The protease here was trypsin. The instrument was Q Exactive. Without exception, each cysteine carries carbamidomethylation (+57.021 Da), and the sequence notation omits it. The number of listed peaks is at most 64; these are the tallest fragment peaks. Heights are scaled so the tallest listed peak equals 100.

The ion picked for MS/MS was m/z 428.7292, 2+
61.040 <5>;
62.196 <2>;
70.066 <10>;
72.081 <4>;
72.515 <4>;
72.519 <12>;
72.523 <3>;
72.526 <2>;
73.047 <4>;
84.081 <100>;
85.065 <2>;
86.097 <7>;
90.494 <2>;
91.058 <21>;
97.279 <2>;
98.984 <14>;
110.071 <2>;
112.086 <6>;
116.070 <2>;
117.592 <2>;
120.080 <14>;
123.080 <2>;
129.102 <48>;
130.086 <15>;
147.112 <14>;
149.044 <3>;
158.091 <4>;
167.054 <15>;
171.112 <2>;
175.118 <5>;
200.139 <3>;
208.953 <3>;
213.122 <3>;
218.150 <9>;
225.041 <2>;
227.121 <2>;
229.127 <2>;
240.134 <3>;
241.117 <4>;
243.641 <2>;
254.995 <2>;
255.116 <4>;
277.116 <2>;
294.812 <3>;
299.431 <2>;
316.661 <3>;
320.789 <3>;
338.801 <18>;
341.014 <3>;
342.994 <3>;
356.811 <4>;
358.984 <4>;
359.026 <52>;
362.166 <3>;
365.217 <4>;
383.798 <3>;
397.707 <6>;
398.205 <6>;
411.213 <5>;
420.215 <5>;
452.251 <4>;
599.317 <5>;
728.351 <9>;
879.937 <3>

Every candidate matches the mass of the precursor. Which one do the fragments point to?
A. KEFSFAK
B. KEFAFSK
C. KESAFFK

Choose A, KEFSFAK. b and y ions that find a matching peak: 6 for A, 4 for B and 3 for C.

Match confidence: 99%
Peaks accounted for: imm(K-NH3) = 84.08 | imm(F) = 120.08 | y1-H2O = 129.10 | y1-NH3 = 130.09 | y1 = 147.11 | y2-H2O = 200.14 | y2 = 218.15 | b2-H2O = 240.13 | b2-NH3 = 241.12 | y3 = 365.22 | precursor-NH3^2 = 420.22 | y4 = 452.25 | y5 = 599.32 | y6 = 728.35